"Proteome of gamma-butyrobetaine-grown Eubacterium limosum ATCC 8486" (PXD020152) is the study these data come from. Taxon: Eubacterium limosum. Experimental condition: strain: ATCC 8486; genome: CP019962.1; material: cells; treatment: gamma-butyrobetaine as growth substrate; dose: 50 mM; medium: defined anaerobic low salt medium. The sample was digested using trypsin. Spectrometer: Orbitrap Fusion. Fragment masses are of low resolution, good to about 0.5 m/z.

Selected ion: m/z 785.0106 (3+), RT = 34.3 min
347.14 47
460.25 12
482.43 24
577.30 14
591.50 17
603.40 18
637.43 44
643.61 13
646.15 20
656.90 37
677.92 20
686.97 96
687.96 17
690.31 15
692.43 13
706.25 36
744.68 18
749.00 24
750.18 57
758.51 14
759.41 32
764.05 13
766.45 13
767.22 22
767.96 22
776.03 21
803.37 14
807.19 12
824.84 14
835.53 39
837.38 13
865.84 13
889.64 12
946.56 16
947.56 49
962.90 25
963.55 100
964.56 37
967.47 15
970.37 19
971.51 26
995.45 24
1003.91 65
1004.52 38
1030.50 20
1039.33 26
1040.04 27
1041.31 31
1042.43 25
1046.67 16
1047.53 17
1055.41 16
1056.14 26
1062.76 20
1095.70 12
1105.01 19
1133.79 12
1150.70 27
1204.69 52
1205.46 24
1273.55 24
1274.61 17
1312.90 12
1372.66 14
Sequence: DQADFETYAYSVQDEMIAEK
Probability: 0.99
Lower-ranked matches: none found
Modified residues: none
Matched intensity: 56%
Backbone bonds with an ion: 14 of 19
Precursor neutral mass: 2352.010 Da
Peak annotations:
- y3, 347.14
- y4, 460.25
- y5, 591.50
- y7, 835.53
- y8, 963.55
- y8^2, 482.43
- y9, 1062.76
- y11^2, 656.90
- y12^2, 692.43
- y14^2, 824.84
- y16^2, 962.90
- y18^2, 1055.41
- b5, 577.30
- b6, 706.25
- b7, 807.19
- b8, 970.37
- b9, 1041.31
- b10, 1204.69
- b11^2, 646.15
- b16^2, 947.56
- b17^2, 1003.91
- b11-H2O, 1273.55
- b11-H2O^2, 637.43
- b12-H2O^2, 686.97
- b18-H2O^2, 1030.50
- y8 M+1, 964.56
- b9 M+1, 1042.43
- b11-H2O M+1, 1274.61